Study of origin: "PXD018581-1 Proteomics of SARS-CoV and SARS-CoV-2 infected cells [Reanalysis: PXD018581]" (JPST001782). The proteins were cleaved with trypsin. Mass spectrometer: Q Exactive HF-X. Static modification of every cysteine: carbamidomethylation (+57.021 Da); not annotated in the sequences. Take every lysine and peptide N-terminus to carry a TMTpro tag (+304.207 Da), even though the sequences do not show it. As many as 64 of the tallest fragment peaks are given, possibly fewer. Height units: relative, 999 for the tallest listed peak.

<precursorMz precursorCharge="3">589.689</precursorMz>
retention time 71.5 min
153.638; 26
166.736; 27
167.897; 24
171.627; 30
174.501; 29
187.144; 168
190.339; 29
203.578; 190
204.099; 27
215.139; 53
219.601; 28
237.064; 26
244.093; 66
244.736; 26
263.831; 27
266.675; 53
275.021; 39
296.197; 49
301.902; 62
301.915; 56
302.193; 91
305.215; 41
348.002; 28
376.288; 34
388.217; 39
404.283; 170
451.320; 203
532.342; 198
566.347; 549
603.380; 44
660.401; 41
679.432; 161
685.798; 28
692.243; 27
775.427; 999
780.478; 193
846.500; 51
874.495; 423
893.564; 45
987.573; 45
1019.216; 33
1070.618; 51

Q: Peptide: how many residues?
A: 11 amino acid residues.

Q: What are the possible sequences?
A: VQAGDVITIDK
Confidence: 0.99

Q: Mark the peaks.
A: 451.320 (y1); 566.347 (y2); 679.432 (y3); 780.478 (y4); 893.564 (y5); 404.283 (b1); 532.342 (b2); 603.380 (b3); 660.401 (b4); 775.427 (b5); 874.495 (b6); 987.573 (b7); 1070.618 (b8-H2O); 376.288 (a1); 846.500 (a6); 187.144 (internal IT-CO); 215.139 (internal IT); 244.093 (internal AGD); 305.215 (whole tag)